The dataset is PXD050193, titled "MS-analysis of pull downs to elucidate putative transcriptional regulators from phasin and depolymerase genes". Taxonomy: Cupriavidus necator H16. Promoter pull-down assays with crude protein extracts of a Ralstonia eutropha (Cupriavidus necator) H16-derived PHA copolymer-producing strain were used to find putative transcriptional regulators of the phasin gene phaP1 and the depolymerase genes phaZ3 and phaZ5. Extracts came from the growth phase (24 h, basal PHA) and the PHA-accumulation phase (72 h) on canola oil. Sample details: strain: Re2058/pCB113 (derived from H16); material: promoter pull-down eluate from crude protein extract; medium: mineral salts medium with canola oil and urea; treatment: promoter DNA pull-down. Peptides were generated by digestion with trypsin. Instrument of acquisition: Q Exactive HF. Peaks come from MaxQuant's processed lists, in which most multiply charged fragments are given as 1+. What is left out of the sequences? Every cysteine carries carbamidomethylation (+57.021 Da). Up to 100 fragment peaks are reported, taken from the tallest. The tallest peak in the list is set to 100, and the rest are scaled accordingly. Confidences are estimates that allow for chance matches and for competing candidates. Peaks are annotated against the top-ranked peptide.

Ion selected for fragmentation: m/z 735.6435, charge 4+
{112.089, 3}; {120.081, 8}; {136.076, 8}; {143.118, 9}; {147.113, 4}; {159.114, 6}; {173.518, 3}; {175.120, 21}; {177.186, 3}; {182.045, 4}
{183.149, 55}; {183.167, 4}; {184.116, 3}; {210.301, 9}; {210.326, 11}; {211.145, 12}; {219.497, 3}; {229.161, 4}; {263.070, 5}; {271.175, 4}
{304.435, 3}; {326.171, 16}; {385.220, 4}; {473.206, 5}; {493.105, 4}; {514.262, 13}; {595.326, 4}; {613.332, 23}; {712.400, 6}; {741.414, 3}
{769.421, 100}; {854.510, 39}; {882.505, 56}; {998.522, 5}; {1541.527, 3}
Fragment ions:
* 112.089 = imm(R-17)
* 175.120 = y1
* 183.149 = int IP-28
* 211.145 = int IP
* 263.070 = int DM(ox)
* 271.175 = y2-17
* 326.171 = int PID
* 385.220 = b3
* 473.206 = int PIDM(ox)
* 514.262 = b4
* 595.326 = b5-18
* 613.332 = b5
* 712.400 = b6
* 769.421 = b7
* 854.510 = a8
* 882.505 = b8
Putative peptide: RVEEVVGIPIDM(ox)ISTGPDRDETILLR [90%]
Modified residues: oxidation on M12; Calculated monoisotopic mass: 2938.5434 Da; Bonds covered: 7 of 25; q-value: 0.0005; Protein match: Adenylosuccinate synthetase (purA, A0AAE5ZFE8)